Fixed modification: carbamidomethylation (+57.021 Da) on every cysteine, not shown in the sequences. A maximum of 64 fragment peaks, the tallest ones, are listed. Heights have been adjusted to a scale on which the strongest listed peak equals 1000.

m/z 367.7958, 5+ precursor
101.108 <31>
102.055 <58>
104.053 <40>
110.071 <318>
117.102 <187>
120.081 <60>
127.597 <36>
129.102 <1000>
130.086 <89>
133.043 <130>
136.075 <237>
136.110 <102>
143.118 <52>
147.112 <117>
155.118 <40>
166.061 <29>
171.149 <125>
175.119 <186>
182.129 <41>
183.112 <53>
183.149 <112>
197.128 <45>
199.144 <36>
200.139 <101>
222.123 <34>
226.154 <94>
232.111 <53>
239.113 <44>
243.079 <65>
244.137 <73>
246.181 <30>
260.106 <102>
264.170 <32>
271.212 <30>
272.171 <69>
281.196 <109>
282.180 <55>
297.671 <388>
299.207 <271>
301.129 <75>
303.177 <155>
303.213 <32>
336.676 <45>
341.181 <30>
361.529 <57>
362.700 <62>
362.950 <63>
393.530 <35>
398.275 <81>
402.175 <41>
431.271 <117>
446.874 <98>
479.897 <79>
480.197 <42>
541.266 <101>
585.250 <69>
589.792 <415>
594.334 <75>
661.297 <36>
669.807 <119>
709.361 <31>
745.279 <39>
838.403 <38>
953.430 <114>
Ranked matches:
1. KAVVVCPKDEDYKQR (99%)
Monoisotopic mass: 1833.9407 Da | Precursor mass error: +1.0 ppm | Cleavages seen: 13 of 14 | Precursor neutral mass: 1833.943 Da | Order not fixed by the main ion series: K1-A2
Fragment assignments:
* 101.108 = a1
* 102.055 = E immonium
* 133.043 = C(cam) immonium
* 136.075 = Y immonium
* 171.149 = VV-CO internal
* 175.119 = y1
* 182.129 = b2-H2O
* 183.112 = b2-NH3
* 199.144 = VV internal
* 200.139 = b2
* 226.154 = PK internal
* 232.111 = VC-CO internal
* 260.106 = VC internal
* 271.212 = a3
* 281.196 = b3-H2O
* 282.180 = b3-NH3
* 297.671 = y4²⁺
* 299.207 = b3
* 303.177 = y2
* 341.181 = PKD internal
* 393.530 = y9³⁺
* 398.275 = b4
* 431.271 = y3
* 446.874 = y10³⁺
* 479.897 = y11³⁺
* 541.266 = y8²⁺
* 585.250 = PKDED internal
* 589.792 = y9²⁺
* 594.334 = y4
* 661.297 = y10-NH3²⁺
* 669.807 = y10²⁺
* 709.361 = y5
* 838.403 = y6
* 953.430 = y7

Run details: Derived from Homo sapiens. Protein digestion was performed with trypsin. Fragmentation: HCD.